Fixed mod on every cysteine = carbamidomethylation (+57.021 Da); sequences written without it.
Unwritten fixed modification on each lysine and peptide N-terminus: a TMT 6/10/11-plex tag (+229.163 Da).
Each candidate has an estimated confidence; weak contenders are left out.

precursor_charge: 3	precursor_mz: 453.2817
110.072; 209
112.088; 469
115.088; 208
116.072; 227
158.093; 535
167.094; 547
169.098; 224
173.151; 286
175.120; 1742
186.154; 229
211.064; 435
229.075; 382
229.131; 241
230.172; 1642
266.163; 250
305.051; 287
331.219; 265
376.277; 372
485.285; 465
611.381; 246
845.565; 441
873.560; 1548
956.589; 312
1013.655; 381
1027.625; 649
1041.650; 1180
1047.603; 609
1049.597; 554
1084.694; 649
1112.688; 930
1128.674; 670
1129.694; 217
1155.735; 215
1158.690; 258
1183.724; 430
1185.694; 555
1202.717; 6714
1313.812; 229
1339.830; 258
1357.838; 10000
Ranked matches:
1) TAGGKPAAAR	0.99
Molecular formula: C53[13C]8H106N16[15N]2O16 | Intensity explained: 61% | Bond coverage: 6 of 9 | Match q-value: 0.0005 | Measured neutral mass: 1356.823 Da | Order not shown by the fragments: G3-K5, P6-A7
Matched peaks: prec (1357.838) | y1 (175.120) | tag ion (230.172) | b5 (873.560) | b7 (1041.650) | b8 (1112.688) | y9 (1027.625) | a8 (1084.694) | y1-17 (158.093) | imm. R-17 (112.088) | y5 (485.285) | a5 (845.565) | b9 (1183.724) | a7 (1013.655) | y8 (956.589) | b1 (331.219) | y2-17 (229.131) | a9 (1155.735)

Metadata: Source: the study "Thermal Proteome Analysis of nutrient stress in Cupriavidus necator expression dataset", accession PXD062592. The sample comes from Cupriavidus necator H16. Experimental condition: strain: H16; material: cells. Enzymatic digestion was performed using trypsin. The peptides were measured on Q Exactive. Peaks come from MaxQuant's processed lists, in which most multiply charged fragments are given as 1+.